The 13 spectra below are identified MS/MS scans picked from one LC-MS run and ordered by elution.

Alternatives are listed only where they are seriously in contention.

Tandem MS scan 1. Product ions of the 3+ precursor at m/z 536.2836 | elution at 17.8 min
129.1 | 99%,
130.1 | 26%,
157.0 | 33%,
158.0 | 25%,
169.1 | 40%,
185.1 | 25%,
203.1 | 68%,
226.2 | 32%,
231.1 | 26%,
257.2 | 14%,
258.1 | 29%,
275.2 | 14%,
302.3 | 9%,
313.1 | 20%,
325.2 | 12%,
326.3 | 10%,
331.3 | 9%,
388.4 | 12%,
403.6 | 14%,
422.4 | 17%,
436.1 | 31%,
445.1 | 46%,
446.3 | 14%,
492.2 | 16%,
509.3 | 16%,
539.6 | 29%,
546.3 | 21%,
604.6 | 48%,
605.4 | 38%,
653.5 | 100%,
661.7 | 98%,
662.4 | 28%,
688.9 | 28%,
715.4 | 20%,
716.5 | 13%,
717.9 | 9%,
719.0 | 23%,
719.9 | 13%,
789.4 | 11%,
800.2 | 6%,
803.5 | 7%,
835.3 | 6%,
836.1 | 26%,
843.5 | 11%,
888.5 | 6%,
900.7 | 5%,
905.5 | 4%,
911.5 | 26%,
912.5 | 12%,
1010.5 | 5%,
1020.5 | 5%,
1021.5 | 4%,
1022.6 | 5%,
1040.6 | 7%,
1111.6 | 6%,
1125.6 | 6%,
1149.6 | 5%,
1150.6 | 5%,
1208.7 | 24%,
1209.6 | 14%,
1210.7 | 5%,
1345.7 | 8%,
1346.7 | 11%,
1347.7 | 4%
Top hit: MVAPPAEPARQQPSK
Est. probability: 99%
Modifications: none; Order not fixed by the main ion series: M1-V2, P8-R10, P13-K15
Annotation:
129.1 → y1-H2O+
203.1 → a2+
231.1 → b2+
302.3 → b3+
331.3 → y3+
388.4 → b8-H2O++
403.6 → y11+++
436.1 → y12+++
604.6 → y11++
653.5 → y12++
688.9 → y13++
911.5 → y8+
912.5 → y8+ isotope
1020.5 → b10+
1021.5 → b10+ isotope
1022.6 → y9-H2O+
1040.6 → y9+
1111.6 → y10+
1208.7 → y11+
1209.6 → y11+ isotope

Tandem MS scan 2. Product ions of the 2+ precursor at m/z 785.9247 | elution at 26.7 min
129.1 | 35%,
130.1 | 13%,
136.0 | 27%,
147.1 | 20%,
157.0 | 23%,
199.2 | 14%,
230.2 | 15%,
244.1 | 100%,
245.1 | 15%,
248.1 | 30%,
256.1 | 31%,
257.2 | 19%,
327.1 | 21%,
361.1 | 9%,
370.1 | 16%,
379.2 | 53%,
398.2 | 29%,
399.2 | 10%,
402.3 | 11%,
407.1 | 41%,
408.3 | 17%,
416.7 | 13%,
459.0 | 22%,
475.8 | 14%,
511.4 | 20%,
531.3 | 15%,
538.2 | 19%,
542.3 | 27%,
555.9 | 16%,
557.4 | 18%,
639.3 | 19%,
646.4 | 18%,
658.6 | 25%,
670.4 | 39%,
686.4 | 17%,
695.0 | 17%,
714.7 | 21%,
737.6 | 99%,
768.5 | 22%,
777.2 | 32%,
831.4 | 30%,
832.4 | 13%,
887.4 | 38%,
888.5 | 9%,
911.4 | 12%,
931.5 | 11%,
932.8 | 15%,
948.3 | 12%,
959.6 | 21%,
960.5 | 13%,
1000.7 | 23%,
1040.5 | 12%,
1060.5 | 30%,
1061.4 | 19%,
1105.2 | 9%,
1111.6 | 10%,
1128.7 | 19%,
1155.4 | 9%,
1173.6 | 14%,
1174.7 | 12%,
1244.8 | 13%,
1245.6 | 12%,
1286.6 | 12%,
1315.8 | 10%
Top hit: AALAALTKGQDESAPK
Est. probability: 99%
Modifications: none; Order not fixed by the main ion series: A1-L3, G9-D11, S13-A14
Annotation:
129.1 → y1-H2O+
147.1 → y1+
244.1 → y2+
256.1 → b3+
327.1 → b4+
370.1 → a5+
398.2 → b5+
399.2 → b5+ isotope
402.3 → y4+
407.1 → y8-H2O++
511.4 → b6+
531.3 → y5+
777.2 → prec-H2O++
831.4 → y8+
832.4 → y8+ isotope
959.6 → y9+
960.5 → y9+ isotope
1040.5 → b11+
1060.5 → y10+
1061.4 → y10+ isotope
1173.6 → y11+
1174.7 → y11+ isotope
1315.8 → y13+

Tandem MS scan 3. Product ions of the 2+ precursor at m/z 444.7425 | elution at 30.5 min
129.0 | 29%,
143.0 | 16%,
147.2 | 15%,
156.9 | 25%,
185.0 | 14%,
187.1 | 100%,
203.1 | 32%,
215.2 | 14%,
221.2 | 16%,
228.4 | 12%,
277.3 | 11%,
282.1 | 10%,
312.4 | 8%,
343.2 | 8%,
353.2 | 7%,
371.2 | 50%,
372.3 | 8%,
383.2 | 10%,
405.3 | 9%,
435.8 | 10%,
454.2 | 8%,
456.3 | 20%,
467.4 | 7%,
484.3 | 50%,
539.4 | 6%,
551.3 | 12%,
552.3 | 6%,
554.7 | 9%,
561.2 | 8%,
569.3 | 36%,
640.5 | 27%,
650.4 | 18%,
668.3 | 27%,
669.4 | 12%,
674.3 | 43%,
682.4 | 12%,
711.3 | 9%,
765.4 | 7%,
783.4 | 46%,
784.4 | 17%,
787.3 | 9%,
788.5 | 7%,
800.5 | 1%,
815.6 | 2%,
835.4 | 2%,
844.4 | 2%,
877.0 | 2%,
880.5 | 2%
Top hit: TLRLPSDS
Est. probability: 99%
Modifications: none; Order not fixed by the main ion series: P5-S6
Annotation:
187.1 → a2+
203.1 → y2-H2O+
215.2 → b2+
221.2 → y2+
343.2 → a3+
353.2 → b3-H2O+
371.2 → b3+
372.3 → b3+ isotope
405.3 → y4+
435.8 → prec-H2O++
456.3 → a4+
467.4 → b4-NH3+
484.3 → b4+
640.5 → a6+
650.4 → b6-H2O+
668.3 → b6+
669.4 → b6+ isotope
674.3 → y6+
765.4 → b7-H2O+
783.4 → b7+
784.4 → b7+ isotope
787.3 → y7+

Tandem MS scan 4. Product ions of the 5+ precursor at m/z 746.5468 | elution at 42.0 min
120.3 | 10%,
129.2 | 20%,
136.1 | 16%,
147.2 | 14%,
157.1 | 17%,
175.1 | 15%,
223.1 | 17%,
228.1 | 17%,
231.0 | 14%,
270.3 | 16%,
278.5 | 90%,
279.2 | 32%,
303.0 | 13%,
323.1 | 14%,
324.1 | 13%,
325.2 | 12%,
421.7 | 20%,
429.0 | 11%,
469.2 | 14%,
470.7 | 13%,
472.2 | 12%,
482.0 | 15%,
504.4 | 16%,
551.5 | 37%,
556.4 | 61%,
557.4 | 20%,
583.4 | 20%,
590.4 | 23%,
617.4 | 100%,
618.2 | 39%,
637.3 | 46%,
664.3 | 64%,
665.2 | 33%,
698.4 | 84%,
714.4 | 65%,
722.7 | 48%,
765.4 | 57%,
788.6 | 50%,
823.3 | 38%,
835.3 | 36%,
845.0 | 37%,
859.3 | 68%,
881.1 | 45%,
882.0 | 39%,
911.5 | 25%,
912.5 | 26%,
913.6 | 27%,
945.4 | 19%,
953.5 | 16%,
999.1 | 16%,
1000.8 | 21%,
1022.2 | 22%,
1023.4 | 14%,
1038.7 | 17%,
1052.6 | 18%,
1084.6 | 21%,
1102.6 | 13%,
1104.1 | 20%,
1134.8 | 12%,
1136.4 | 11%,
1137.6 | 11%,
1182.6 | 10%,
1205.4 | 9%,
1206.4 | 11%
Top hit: KVQIPVSHPDPEPVSDNEDDSYDEEVHDPRAGR
Est. probability: 90%
Modifications: none; Order not fixed by the main ion series: K1-V2, Q3-I4, P5-V6, S7-D10, P11-E12, P13-N17, D20-D23, E24-D28, P29-R30, A31-G32
Annotation:
136.1 → imm(Y)
157.1 → y1-H2O+
175.1 → y1+
228.1 → b2+
303.0 → y3+
469.2 → b4+
551.5 → b10++
556.4 → y5+
557.4 → y5+ isotope
583.4 → y10++
664.3 → b12++
823.3 → y14++
881.1 → y15++
911.5 → b17-H2O++
945.4 → y16++
1022.2 → y27+++
1084.6 → b10-NH3+

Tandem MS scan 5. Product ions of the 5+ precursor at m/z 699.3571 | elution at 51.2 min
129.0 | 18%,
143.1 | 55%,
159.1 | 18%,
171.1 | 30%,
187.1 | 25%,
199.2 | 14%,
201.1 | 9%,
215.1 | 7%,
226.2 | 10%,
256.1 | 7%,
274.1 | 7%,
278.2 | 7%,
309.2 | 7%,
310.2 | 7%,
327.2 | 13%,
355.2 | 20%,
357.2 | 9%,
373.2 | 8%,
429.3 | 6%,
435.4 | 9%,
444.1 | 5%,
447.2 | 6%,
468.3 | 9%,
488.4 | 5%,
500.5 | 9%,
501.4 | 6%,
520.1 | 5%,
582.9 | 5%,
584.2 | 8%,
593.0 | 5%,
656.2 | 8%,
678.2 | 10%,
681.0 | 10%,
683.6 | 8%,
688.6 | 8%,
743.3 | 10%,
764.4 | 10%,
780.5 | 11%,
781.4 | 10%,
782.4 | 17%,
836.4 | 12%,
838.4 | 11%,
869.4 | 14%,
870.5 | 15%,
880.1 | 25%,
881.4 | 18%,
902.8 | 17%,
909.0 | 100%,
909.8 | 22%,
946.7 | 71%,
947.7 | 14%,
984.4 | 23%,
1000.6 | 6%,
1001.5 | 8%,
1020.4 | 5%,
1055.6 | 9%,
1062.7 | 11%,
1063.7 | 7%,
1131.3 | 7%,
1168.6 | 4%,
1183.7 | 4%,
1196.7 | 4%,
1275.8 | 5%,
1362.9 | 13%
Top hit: AVEGSVLISSSSDHSLTVWKELEQKPTHHYK
Est. probability: 99%
Modifications: none; Order not fixed by the main ion series: A1-V2, E3-G4, S11-D13, S15-T17, V18-E23, Q24-K25, P26-T27, Y30-K31
Annotation:
129.0 → y1-H2O+
143.1 → a2+
159.1 → imm(W)
171.1 → b2+
310.2 → y2+
357.2 → b4+
444.1 → b5+
447.2 → y3+
520.1 → y8++
584.2 → y4+
656.2 → b7+
764.4 → y6-H2O+
782.4 → y6+
836.4 → b17++
838.4 → b9-H2O+
880.1 → y22+++
909.0 → y23+++
946.7 → y24+++
984.4 → y25+++
1020.4 → y8-H2O+
1062.7 → y17++
1131.3 → y18++
1275.8 → y21++
1362.9 → y23++

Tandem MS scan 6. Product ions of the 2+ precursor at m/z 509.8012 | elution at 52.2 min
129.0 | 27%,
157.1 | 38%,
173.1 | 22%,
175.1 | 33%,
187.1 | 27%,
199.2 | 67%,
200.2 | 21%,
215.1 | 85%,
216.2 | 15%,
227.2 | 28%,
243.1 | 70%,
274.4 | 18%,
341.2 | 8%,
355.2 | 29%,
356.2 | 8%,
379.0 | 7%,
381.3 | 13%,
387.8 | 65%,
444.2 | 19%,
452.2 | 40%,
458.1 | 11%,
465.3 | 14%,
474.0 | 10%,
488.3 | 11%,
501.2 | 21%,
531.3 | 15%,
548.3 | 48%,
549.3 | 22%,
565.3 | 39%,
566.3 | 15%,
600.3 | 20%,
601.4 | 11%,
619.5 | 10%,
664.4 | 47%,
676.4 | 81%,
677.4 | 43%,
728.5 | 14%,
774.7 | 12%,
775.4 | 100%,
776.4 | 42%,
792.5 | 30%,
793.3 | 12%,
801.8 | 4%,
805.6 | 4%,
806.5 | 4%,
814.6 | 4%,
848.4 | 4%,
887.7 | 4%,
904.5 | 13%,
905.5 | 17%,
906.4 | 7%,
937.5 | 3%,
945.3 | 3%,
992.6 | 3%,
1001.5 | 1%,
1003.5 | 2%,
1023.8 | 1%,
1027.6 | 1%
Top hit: LLQVIAM[Oxidation]SK
Est. probability: 99%
Modifications: oxidation on M7; Order not fixed by the main ion series: M7-K9
Annotation:
129.0 → y1-H2O+
199.2 → a2+
227.2 → b2+
355.2 → b3+
356.2 → b3+ isotope
381.3 → y3+
444.2 → y8-H2O++
452.2 → y4+
565.3 → y5+
566.3 → y5+ isotope
664.4 → y6+
775.4 → y7-NH3+
776.4 → y7-NH3+ isotope
792.5 → y7+
793.3 → y7+ isotope
905.5 → y8+
906.4 → y8+ isotope

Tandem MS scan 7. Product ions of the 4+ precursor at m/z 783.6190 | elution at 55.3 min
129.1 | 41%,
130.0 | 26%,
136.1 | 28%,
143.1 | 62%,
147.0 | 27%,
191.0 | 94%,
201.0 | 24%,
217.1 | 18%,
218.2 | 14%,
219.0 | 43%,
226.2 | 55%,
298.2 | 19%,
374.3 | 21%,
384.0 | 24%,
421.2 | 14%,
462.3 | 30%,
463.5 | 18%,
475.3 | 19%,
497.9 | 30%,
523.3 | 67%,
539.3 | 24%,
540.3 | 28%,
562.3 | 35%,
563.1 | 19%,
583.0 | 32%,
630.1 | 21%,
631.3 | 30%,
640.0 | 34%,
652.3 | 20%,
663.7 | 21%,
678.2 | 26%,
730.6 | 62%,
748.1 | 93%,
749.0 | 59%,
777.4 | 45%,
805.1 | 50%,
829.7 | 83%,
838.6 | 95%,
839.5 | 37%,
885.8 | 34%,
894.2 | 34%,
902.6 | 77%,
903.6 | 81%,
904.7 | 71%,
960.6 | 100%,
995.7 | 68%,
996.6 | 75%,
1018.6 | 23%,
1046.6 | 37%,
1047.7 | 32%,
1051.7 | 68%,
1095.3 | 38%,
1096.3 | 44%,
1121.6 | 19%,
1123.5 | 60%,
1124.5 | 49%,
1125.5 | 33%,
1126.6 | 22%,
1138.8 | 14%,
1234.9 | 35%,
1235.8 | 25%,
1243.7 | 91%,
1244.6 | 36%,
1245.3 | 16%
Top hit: SMSDPKPLSPTADESSRAPFQYSEGFTAK
Est. probability: 99%
Modifications: none; Order not fixed by the main ion series: S1-M2, S3-D4, P5-K6, P7-L8, T11-A12, D13-E14, S15-R17, A18-F20, Y22-S23, G25-A28
Annotation:
129.1 → y1-H2O+
136.1 → imm(Y)
147.0 → y1+
191.0 → a2+
201.0 → b2-H2O+ or y2-NH3+
219.0 → b2+
421.2 → b4+
523.3 → y5+
652.3 → y6+
730.6 → y20+++
838.6 → y15++
894.2 → b17++
902.6 → y8+
960.6 → y17++
1046.6 → y19++
1051.7 → b20++
1095.3 → y20++
1138.8 → y21++
1243.7 → y23++

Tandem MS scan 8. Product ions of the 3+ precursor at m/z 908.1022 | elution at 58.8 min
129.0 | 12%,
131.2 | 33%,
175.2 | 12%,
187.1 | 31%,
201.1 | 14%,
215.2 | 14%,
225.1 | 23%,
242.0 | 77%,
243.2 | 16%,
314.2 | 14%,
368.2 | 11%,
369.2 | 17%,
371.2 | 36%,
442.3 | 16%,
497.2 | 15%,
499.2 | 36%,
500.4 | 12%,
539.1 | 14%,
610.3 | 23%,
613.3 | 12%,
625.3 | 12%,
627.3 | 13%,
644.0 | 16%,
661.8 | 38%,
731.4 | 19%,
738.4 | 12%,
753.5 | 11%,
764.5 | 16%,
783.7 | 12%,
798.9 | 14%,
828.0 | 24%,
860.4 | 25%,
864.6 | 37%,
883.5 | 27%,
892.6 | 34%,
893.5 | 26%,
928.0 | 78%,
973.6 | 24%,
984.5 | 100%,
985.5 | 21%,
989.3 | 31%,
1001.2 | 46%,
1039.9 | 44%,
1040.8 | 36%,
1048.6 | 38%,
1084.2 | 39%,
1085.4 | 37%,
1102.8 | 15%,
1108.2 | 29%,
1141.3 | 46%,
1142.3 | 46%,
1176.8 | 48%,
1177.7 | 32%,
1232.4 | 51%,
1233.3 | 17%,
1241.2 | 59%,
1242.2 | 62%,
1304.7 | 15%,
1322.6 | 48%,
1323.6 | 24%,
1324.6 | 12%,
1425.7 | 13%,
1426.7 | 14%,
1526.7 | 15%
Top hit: LQEANAQLAEQTCPHDLEMTPVQR
Est. probability: 99%
Modifications: none; Order not fixed by the main ion series: L1-Q2, E10-Q11, P14-D16, M19-T20, P21-Q23
Annotation:
175.2 → y1+
225.1 → b2-NH3+
242.0 → b2+
314.2 → b6++
371.2 → b3+
442.3 → b4+
499.2 → y4+
539.1 → b5-NH3+
610.3 → b6-NH3+
627.3 → b6+
661.8 → y11++
731.4 → y6+
738.4 → b7-NH3+
828.0 → y14++ or y22+++
860.4 → y7+
883.5 → y15-H2O++
892.6 → y15++
928.0 → y16++
973.6 → y8+
984.5 → y17++
1048.6 → y18++
1084.2 → y19++
1141.3 → y20++
1176.8 → y21++
1241.2 → y22++
1322.6 → y11+
1323.6 → y11+ isotope
1425.7 → y12+
1426.7 → y12+ isotope
1526.7 → y13+

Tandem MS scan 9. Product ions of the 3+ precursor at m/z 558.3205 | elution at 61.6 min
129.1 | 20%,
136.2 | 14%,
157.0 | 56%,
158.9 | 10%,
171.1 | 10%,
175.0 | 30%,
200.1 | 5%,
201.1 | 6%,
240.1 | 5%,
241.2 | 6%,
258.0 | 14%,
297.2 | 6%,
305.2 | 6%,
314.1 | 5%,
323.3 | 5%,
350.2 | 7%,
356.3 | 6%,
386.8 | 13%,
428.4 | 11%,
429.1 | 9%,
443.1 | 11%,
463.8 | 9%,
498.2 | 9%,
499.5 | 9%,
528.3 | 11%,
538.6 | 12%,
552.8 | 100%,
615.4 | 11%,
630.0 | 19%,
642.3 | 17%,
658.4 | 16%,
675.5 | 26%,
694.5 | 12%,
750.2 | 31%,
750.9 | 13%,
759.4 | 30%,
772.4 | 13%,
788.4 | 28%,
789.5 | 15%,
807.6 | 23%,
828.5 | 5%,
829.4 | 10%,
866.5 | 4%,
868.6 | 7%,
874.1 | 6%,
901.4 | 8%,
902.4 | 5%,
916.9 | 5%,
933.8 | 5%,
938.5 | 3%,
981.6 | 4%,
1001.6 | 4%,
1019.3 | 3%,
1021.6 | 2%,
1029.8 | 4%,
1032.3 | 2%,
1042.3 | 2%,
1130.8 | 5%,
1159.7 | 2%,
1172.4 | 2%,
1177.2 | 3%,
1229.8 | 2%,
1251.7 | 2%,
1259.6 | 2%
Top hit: REELFLLQEALRR
Est. probability: 99%
Modifications: none; Order not fixed by the main ion series: Q8-A10, L11-R12
Annotation:
129.1 → a1+
157.0 → y1-H2O+
175.0 → y1+
386.8 → y6++
443.1 → y7++ or b7-NH3++
528.3 → b4+
615.4 → b10++
630.0 → y10++
675.5 → b5+
694.5 → y11++
750.2 → b12++
759.4 → y12++
772.4 → y6+
788.4 → b6+
789.5 → b6+ isotope
868.6 → y7-NH3+
901.4 → b7+
902.4 → b7+ isotope
981.6 → y8-NH3+

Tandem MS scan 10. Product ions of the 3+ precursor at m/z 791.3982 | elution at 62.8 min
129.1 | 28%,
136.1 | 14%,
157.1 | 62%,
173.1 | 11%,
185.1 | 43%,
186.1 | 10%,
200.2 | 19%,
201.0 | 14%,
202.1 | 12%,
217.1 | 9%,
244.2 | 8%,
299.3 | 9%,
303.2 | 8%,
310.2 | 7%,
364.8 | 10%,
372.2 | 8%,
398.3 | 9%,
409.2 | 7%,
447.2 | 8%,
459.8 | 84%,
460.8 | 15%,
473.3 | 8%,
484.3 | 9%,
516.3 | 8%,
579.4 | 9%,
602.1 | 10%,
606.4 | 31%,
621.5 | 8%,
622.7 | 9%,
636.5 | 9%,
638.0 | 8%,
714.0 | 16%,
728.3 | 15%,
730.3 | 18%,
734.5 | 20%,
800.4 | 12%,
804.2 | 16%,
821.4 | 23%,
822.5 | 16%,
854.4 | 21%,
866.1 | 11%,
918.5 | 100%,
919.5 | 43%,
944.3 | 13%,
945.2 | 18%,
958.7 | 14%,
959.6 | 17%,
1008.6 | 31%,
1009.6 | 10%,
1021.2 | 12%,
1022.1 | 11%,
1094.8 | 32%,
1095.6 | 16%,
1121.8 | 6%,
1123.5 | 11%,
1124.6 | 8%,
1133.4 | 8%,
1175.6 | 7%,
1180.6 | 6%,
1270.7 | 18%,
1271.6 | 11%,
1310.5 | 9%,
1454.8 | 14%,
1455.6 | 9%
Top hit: ALFDYDKTKDSGLPSQGLNFR
Est. probability: 90%
Modifications: none; Order not fixed by the main ion series: A1-L2, Y5-D10, S11-G12, G17-R21
Annotation:
136.1 → imm(Y)
157.1 → y1-H2O+ or a2+
185.1 → b2+
447.2 → b4+
459.8 → y8++
516.3 → y9++
579.4 → y11-H2O++
606.4 → y5+
728.3 → b13++
730.3 → y19+++
734.5 → y6+
821.4 → y7+
822.5 → y7+ isotope
918.5 → y8+
919.5 → y8+ isotope
1021.2 → y18++
1094.8 → y19++
1175.6 → y11+
1180.6 → b10-NH3+
1454.8 → b13+
1455.6 → b13+ isotope

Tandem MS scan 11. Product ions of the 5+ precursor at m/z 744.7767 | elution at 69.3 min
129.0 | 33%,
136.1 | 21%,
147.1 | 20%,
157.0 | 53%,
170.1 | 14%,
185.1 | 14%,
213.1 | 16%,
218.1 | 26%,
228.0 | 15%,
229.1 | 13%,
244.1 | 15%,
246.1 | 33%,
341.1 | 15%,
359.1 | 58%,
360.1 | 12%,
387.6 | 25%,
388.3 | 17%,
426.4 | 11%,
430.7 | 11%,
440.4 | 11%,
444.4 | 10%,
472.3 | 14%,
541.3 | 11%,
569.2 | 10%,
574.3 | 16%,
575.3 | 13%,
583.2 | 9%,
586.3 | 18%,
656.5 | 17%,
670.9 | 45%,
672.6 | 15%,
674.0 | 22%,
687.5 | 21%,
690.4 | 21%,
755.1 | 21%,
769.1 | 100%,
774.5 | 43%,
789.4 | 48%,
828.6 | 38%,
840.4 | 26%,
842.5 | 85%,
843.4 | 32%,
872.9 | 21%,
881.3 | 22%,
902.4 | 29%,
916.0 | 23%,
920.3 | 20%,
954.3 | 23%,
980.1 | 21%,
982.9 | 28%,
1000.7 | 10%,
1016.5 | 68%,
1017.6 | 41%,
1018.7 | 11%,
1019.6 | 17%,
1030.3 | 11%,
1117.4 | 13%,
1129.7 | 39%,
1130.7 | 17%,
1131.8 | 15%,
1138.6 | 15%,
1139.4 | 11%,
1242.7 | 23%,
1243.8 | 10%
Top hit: NERVSEGPRPFAPVFFQSDDKVSLQDPSALATSK
Est. probability: 90%
Modifications: none; Order not fixed by the main ion series: N1-E2, R3-S5, E6-A12, P13-V14, S18-D20, K21-D26, P27-S33
Annotation:
129.0 → y1-H2O+
147.1 → y1+
244.1 → b2+
569.2 → b5-NH3+
586.3 → b5+
670.9 → b12++
769.1 → b14++
774.5 → y8+
842.5 → b15++
916.0 → b16++
980.1 → b17++
1129.7 → b20-H2O++ or b31+++
1138.6 → b20++

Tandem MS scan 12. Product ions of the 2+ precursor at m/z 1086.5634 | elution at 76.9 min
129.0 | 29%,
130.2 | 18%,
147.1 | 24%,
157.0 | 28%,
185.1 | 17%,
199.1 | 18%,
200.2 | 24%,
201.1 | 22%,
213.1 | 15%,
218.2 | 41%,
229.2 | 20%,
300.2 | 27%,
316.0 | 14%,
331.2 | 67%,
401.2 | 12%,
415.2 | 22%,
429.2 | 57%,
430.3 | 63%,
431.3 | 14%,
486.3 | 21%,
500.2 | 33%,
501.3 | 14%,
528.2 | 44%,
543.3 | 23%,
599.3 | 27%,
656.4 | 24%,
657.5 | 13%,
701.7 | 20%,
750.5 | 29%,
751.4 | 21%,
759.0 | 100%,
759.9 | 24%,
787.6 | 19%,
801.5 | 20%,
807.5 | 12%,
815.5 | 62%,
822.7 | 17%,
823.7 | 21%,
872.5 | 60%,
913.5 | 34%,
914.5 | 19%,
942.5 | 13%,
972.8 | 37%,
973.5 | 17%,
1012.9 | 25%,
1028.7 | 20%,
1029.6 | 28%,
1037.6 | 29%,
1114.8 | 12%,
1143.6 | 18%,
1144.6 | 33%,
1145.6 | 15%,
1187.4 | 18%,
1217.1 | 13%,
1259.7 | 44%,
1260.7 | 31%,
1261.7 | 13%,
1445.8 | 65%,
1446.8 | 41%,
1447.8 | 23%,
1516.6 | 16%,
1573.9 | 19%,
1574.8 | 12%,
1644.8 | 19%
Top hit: LDAEVAKWDDSGNDIIVLAK
Est. probability: 99%
Modifications: none; Order not fixed by the main ion series: L1-D2, G12-D14
Annotation:
147.1 → y1+
200.2 → y2-H2O+
218.2 → y2+
229.2 → b2+
300.2 → b3+
331.2 → y3+
401.2 → a4+
429.2 → b4+
430.3 → y4+
431.3 → y4+ isotope
500.2 → a5+
528.2 → b5+
543.3 → y5+
599.3 → b6+
656.4 → y6+
657.5 → y6+ isotope
759.0 → b14++
787.6 → y14++
815.5 → b15++
872.5 → y16++
913.5 → b8+
914.5 → b8+ isotope
942.5 → y9+
972.8 → y18++
1029.6 → y10+
1143.6 → b10+
1144.6 → y11+
1145.6 → y11+ isotope
1259.7 → y12+
1260.7 → y12+ isotope
1445.8 → y13+
1446.8 → y13+ isotope
1516.6 → b14+
1573.9 → y14+
1574.8 → y14+ isotope
1644.8 → y15+

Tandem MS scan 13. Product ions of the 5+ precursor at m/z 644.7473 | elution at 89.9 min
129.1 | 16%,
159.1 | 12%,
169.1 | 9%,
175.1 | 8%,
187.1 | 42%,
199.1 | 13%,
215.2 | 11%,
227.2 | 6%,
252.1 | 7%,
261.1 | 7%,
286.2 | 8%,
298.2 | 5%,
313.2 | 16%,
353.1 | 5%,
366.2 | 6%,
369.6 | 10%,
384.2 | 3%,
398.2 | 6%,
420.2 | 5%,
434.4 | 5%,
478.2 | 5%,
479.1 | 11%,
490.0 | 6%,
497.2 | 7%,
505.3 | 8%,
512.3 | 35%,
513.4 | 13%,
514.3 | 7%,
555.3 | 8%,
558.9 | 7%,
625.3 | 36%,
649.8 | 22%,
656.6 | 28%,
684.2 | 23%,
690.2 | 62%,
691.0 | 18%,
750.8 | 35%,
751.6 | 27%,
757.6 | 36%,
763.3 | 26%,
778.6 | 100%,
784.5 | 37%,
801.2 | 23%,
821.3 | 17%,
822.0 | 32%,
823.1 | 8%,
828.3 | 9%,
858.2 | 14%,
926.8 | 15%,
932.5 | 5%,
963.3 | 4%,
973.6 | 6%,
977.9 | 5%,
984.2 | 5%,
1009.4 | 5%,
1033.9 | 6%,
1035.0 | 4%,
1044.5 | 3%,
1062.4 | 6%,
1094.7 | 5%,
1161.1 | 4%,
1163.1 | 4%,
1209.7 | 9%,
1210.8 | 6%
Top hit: RLEDELGGRFLDLSLHDTVTTLILGGHNK
Est. probability: 99%
Modifications: none; Order not fixed by the main ion series: R1-L15, V19-L22, N28-K29
Annotation:
129.1 → a1+ or y1-H2O+
252.1 → b2-H2O+
261.1 → y2+
313.2 → y6++ or b5-H2O++
398.2 → y3+
512.3 → y5+
513.4 → y5+ isotope
625.3 → y6+
656.6 → b17+++
690.2 → b18+++
784.5 → y21+++ or b21-H2O+++
801.2 → y15-H2O++ or b14++
828.3 → b22+++
858.2 → b15++
926.8 → b16++

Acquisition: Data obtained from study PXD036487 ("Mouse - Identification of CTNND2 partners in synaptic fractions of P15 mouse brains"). Source species: Mus musculus. Brain subcellular fractionation gave CHAPS-solubilised synaptic membranes; co-IP used anti-CTNND2 or IgG cross-linked to protein G magnetic beads; on-bead trypsin/LysC digestion; C18 StageTip desalting; LC-MS/MS on an Orbitrap Fusion. Experimental condition: strain: Swiss; material: brain synaptic membrane fraction; time: postnatal day 15. Protease: trypsin. Instrument: Orbitrap Fusion, HCD. Fragment masses are of low resolution, good to about 0.5 m/z.